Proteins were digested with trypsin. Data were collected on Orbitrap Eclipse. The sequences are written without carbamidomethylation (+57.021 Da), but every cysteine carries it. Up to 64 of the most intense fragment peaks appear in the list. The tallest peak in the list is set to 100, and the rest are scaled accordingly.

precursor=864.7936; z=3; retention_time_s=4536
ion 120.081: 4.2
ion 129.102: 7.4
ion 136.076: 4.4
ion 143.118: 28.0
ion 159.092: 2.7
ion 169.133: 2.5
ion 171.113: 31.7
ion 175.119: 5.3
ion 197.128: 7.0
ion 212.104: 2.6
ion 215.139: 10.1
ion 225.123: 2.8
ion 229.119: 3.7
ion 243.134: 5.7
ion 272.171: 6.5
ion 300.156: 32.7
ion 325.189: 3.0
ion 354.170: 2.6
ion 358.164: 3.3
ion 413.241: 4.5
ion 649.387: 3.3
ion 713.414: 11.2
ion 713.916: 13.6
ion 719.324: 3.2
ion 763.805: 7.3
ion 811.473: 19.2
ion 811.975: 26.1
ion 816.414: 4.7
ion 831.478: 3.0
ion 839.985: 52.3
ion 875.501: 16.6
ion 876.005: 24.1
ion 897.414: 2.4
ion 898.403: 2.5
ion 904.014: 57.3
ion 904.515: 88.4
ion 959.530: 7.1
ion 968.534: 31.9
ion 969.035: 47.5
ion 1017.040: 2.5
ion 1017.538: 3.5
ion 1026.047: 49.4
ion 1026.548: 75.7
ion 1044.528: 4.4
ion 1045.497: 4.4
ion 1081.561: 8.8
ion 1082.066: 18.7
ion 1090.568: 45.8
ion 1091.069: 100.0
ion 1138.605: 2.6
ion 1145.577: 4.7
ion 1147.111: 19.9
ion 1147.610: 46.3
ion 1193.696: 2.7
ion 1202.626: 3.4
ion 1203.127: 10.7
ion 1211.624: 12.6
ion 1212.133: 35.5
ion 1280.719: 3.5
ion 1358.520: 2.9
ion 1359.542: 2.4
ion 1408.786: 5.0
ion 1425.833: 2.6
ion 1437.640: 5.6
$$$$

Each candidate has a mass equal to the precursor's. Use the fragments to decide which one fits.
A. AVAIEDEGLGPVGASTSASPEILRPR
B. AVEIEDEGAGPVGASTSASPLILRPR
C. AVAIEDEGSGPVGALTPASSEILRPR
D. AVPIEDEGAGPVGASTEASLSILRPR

B fits best. How many b and y ions does each candidate match? 5 for A, 17 for B, 5 for C and 4 for D.

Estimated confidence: very strong, 99%
Peak identities:
y(22)++ isotope	1091.069
y(19)++ isotope	904.515
y(21)++ isotope	1026.548
y(19)++	904.014
y(17)++	839.985
y(21)++	1026.047
y(20)++ isotope	969.035
y(23)++ isotope	1147.610
y(22)++	1090.568
y(24)++ isotope	1212.133
b(3)	300.156
y(20)++	968.534
b(2)	171.113
a(2)	143.118
y(16)++ isotope	811.975
y(18)++ isotope	876.005
y(23)++	1147.111
y(16)++	811.473
y(22)-NH3++	1082.066
y(18)++	875.501
y(14)++ isotope	713.916
y(24)++	1211.624
y(14)++	713.414
y(24)-NH3++	1203.127
int. EI-CO	215.139
y(22)-H2O++	1081.561
y(20)-H2O++	959.530
int. PV	197.128
y(2)	272.171
int. EI	243.134
y(1)	175.119
y(14)-NH3	1408.786
b(4)	413.241
int. VE	229.119
y(12)-NH3	1280.719
y(21)-NH3++	1017.538
y(24)-H2O++	1202.626
y(12)++	649.387
y(17)-NH3++	831.478
int. AGPV	325.189
int. EI-H2O	225.123
y(11)-NH3	1193.696
y(14)	1425.833
y(23)-NH3++	1138.605
int. PV-CO	169.133
y(21)-H2O++	1017.040